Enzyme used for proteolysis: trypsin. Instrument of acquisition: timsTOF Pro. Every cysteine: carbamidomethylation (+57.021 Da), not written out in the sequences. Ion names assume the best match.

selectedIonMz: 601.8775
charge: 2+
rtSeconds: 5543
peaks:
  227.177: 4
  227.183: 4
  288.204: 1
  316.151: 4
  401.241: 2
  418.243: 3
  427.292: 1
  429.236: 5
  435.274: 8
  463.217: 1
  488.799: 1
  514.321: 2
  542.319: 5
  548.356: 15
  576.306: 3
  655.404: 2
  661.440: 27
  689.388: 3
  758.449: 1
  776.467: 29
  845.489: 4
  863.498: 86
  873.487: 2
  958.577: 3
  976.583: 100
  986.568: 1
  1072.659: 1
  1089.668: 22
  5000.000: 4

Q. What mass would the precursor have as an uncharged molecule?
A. The calculation (m/z − 1.00728) × 2 returns 1201.740 Da.

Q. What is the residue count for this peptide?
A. A total of 10 residues.

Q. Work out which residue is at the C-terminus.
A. That is arginine (R).

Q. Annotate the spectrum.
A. 288.204 y2 +LR, 435.274 y3 +F, 548.356 y4 +I, 661.440 y5 +I, 776.467 y6 +D, 863.498 y7 +S, 976.583 y8 +L, 488.799 y8 2+, 1089.668 y9 +L, 227.177 b2 +IL, 427.292 b4 +LS, 542.319 b5 +D, 655.404 b6 +I, 418.243 y3-NH3, 845.489 y7-H2O, 958.577 y8-H2O, 514.321 a5, 316.151 int(LSD), 429.236 int(LLSD)

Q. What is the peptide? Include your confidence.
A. ILLSDIIFLR (high, 99%)